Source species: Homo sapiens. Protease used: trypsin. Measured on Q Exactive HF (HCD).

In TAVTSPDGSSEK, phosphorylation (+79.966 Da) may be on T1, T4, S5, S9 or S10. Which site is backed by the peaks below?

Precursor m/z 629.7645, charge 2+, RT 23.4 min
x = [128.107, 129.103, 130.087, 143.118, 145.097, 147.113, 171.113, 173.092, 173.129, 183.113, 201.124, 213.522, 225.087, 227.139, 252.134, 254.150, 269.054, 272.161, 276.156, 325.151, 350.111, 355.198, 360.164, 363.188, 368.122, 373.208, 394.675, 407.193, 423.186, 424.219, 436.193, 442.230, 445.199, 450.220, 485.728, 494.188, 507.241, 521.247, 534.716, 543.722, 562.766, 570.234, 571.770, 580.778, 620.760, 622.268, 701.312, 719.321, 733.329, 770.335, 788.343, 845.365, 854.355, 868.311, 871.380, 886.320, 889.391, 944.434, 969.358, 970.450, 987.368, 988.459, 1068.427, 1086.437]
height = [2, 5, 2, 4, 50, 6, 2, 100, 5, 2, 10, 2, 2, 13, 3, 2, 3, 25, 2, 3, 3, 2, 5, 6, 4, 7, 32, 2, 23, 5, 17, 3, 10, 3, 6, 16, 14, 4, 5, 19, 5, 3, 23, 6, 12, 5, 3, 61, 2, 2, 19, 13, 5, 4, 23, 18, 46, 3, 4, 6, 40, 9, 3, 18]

The modification resides on S5; written in full, TAVTS(ph)PDGSSEK. ion(s): b(4) at 373.208 and y(8) at 886.320 | fits: S5 | does not fit: T4. Checked against b(2) at 173.092, b(3) at 272.161 and y(9) at 987.368: S5 fits, no fit for T1. With the modification on S5 there is a fit to y(7)^2 at 360.164, y(5) at 507.241 and y(7) at 719.321; with it on S9 there is not.

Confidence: almost certain
Peak labels:
* 129.103 = y(1)-H2O
* 130.087 = y(1)-NH3
* 143.118 = internal AV-CO
* 145.097 = a(2)
* 147.113 = y(1)
* 171.113 = internal AV
* 173.092 = b(2)
* 173.129 = internal VT-CO
* 183.113 = internal VT-H2O
* 201.124 = internal VT
* 254.150 = b(3)-H2O
* 269.054 = internal TS(ph)
* 272.161 = b(3)
* 276.156 = y(2)
* 350.111 = internal VTS(ph)-H2O
* 355.198 = b(4)-H2O
* 360.164 = y(7)^2
* 363.188 = y(3)
* 368.122 = internal VTS(ph)
* 373.208 = b(4)
* 394.675 = y(8)-H3PO4^2
* 442.230 = b(5)-H3PO4
* 445.199 = y(9)-H3PO4^2
* 450.220 = y(4)
* 494.188 = y(9)^2
* 507.241 = y(5)
* 534.716 = y(10)-H2O^2
* 543.722 = y(10)^2
* 570.234 = y(11)-H2O^2
* 580.778 = precursor-H3PO4^2
* 620.760 = precursor-H2O^2
* 622.268 = y(6)
* 701.312 = y(7)-H2O
* 719.321 = y(7)
* 788.343 = y(8)-H3PO4
* 868.311 = y(8)-H2O
* 886.320 = y(8)
* 889.391 = y(9)-H3PO4
* 969.358 = y(9)-H2O
* 987.368 = y(9)
* 988.459 = y(10)-H3PO4
* 1068.427 = y(10)-H2O
* 1086.437 = y(10)